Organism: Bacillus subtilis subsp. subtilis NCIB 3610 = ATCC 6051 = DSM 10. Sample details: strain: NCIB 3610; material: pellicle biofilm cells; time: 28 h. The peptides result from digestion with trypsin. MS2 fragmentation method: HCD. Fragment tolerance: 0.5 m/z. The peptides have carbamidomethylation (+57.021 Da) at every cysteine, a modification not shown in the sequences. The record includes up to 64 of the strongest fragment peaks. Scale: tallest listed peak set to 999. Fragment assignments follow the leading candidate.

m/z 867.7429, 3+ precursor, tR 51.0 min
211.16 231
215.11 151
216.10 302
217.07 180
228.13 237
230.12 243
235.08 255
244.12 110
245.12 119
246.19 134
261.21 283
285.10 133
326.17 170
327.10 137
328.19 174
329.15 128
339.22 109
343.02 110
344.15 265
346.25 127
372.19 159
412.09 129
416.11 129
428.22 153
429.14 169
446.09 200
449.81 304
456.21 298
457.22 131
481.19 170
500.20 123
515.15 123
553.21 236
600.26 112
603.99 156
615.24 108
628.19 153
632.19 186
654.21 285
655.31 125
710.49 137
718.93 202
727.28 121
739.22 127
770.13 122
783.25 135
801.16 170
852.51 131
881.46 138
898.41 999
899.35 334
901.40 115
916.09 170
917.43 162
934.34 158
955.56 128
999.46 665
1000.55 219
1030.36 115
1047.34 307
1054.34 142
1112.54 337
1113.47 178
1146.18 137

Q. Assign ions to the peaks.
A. {"y(2)": 261.21, "y(4)": 553.21, "y(5)": 654.21, "y(7)": 898.41, "y(7)²⁺": 449.81, "y(8)": 999.46, "y(8)²⁺": 500.20, "y(9)": 1112.54, "b(2)": 230.12, "b(4)": 446.09, "b(5)": 632.19, "b(8)": 934.34, "b(9)": 1047.34, "b(15)²⁺": 852.51, "b(16)²⁺": 901.40, "y(2)-NH3": 244.12, "y(3)-H2O": 372.19, "b(9)-NH3": 1030.36, "y(5) isotope": 655.31, "y(7) isotope": 899.35, "y(8) isotope": 1000.55, "y(9) isotope": 1113.47}

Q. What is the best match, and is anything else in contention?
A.
- NDTDWSSQLVQSQITPFTYENK, 99%

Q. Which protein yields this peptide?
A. Uncharacterized ABC transporter extracellular-binding protein YurO (yurO, O32156), residues 118 to 139.